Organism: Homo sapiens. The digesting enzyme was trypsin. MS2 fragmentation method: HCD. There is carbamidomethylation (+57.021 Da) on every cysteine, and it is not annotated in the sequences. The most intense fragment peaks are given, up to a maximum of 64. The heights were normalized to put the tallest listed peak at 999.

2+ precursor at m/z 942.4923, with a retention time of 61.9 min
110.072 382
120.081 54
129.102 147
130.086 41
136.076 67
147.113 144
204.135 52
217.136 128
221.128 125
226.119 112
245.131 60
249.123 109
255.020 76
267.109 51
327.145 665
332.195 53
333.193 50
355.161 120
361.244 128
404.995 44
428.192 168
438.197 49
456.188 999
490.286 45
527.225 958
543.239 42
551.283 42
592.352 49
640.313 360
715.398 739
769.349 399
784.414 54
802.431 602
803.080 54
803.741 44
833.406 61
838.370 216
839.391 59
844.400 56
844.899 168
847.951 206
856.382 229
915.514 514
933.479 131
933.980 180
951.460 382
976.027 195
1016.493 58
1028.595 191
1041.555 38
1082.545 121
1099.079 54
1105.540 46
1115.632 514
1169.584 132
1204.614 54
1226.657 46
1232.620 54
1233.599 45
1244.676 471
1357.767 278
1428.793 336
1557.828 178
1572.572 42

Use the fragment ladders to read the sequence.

For the precursor at m/z 942.4923 in charge state 2+, the neutral mass is 1882.970 Da.

y series (read from the C-terminus; start 19.018, water plus a proton):
y1 147.113: +128.095 = K
y3 361.244: +214.131 = a gap consistent with L/I + T
y4 490.286: +129.042 = E
y6 715.398: +225.112 = a gap consistent with P + Q
y7 802.431: +87.033 = S
y8 915.514: +113.083 = L/I
y9 1028.595: +113.081 = L/I
y10 1115.632: +87.037 = S
y11 1244.676: +129.044 = E
y12 1357.767: +113.091 = L/I
y13 1428.793: +71.026 = A
y14 1557.828: +129.035 = E
The last y ion falls 326.15 short of MH+, which corresponds to an unread stretch

b ladder from the N-terminus, baseline proton = 1.007:
b2 327.145: +326.138 = perhaps Y + Y
b3 456.188: +129.043 = E
b4 527.225: +71.037 = A
b5 640.313: +113.088 = L/I
b6 769.349: +129.036 = E
b7 856.382: +87.033 = S
b9 1082.545: +226.163 = perhaps L/I + L/I
b10 1169.584: +87.039 = S

Sequence with mass gaps: [gap 326.138]EALESLLS[gap 225.112]E[gap 214.131]K. Each L may be isoleucine.

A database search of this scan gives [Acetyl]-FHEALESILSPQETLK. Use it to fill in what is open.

[Acetyl]-FH weighs 326.138, for the gap of 326.138.
PQ weighs 225.111, for the gap of 225.112.
TL weighs 214.132, for the gap of 214.131.
Whole peptide: calculated 1882.968 Da, measured 1882.970.

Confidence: secure
Peaks accounted for: H immonium 110.072, F immonium 120.081, y1-H2O 129.102, y1-NH3 130.086, y1 147.113, internal-PQ 226.119, internal-HE 267.109, b2 327.145, internal-PQE 355.161, y3 361.244, a3 428.192, b3 456.188, y4 490.286, b4 527.225, b5 640.313, y6 715.398, b6 769.349, y7-H2O 784.414, y7 802.431, b7-H2O 838.370, y15++ 847.951, b7 856.382, y8 915.514, parent-H2O++ 933.479, parent-NH3++ 933.980, b8-H2O 951.460, y9 1028.595, b9 1082.545, y10 1115.632, b10 1169.584, y11-H2O 1226.657, y11 1244.676, y12 1357.767, y13 1428.793, y14 1557.828